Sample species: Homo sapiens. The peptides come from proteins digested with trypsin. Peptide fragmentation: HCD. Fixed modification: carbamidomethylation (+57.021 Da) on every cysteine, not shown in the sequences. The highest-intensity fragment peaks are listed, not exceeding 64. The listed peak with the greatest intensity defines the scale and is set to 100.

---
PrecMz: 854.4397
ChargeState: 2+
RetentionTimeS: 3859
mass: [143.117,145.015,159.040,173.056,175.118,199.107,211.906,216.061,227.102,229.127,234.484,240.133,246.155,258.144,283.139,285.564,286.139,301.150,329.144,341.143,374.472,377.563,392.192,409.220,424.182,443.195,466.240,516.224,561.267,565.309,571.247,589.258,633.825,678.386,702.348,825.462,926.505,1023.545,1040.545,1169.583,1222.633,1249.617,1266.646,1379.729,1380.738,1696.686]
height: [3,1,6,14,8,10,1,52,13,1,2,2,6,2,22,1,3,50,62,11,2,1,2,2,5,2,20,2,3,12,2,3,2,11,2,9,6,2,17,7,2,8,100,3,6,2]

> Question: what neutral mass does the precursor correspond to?
(m/z − 1.00728) × 2 = 1706.865 Da.

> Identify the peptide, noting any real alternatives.
[Carbamyl]-DGLLPENTFIVGYAR
ID confidence: near certain, 99%

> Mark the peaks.
175.118 [y1] | 246.155 [y2] | 409.220 [y3] | 466.240 [y4] | 565.309 [y5] | 678.386 [y6] | 825.462 [y7] | 926.505 [y8] | 1040.545 [y9] | 1169.583 [y10] | 1266.646 [y11] | 633.825 [y11++] | 1379.729 [y12] | 159.040 [b1] | 216.061 [b2] | 329.144 [b3] | 229.127 [y2-NH3] | 392.192 [y3-NH3] | 1249.617 [y11-NH3] | 301.150 [a3] | 199.107 [int. PE-CO] | 227.102 [int. PE] | 341.143 [int. PEN] | 589.258 [int. PENTF] | 702.348 [int. PENTFI]

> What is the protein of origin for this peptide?
Glucose-6-phosphate 1-dehydrogenase (G6PD, P11413), residues 58 to 72.

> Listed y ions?
y1, y2, y3, y4, y5, y6, y7, y8, y9, y10, y11 and y12.

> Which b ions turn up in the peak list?
b1, b2 and b3.